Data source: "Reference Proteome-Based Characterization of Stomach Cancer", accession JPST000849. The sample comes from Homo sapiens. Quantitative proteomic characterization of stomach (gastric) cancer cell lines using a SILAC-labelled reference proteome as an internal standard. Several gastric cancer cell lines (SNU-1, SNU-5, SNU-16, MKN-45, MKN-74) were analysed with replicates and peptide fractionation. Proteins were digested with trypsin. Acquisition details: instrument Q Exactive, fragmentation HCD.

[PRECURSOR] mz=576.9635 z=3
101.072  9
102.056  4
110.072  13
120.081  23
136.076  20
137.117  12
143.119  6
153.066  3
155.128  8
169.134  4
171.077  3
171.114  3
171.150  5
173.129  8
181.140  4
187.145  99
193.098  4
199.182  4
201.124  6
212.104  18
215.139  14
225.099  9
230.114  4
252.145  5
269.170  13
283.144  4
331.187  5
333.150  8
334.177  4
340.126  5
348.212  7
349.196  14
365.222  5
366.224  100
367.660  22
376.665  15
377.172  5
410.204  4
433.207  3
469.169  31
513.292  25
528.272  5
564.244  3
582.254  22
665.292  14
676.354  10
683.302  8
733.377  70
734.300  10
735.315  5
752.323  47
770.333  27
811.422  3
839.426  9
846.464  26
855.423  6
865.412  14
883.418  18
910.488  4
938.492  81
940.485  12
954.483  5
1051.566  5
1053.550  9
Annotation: {"y1 +K[+8.0142]": 155.128, "y2 +N": 269.170, "y3 +P": 366.224, "y4 +F": 513.292, "y5 +Y": 676.354, "y6 +G": 733.377, "y7 +L": 846.464, "b2 +HS": 225.099, "b3 +D": 340.126, "b4 +E": 469.169, "b5 +L": 582.254, "b6 +T": 683.302, "b7 +S": 770.333, "b8 +L": 883.418, "y1-H2O": 137.117, "y2-NH3": 252.145, "y3-H2O": 348.212, "y3-NH3": 349.196, "b5-H2O": 564.244, "b6-H2O": 665.292, "b6-H2O++": 333.150, "b7-H2O": 752.323, "b7-H2O++": 376.665, "b8-H2O": 865.412, "b8-H2O++": 433.207, "a8": 855.423, "int(LG-CO)": 143.119, "int(LG)": 171.114, "int(SL-CO)": 173.129, "int(LT-CO)": 187.145, "int(SL)": 201.124, "int(PN)": 212.104, "int(LT)": 215.139, "int(LGY)": 334.177, "E immonium": 102.056, "H immonium": 110.072, "F immonium": 120.081, "Y immonium": 136.076}
Candidate peptides:
#1 HSDELTSLLGYFPNK[+8.0142] (prob. 99%)
Modified residues: a heavy SILAC label on K15 | Mass error: +4.4 ppm | Matched intensity: 76% | Bonds covered: 13 of 14 | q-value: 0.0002 | Source protein: DNA repair protein RAD50 (RAD50, Q92878) | Organism: Homo sapiens | Order not shown by the fragments: H1-S2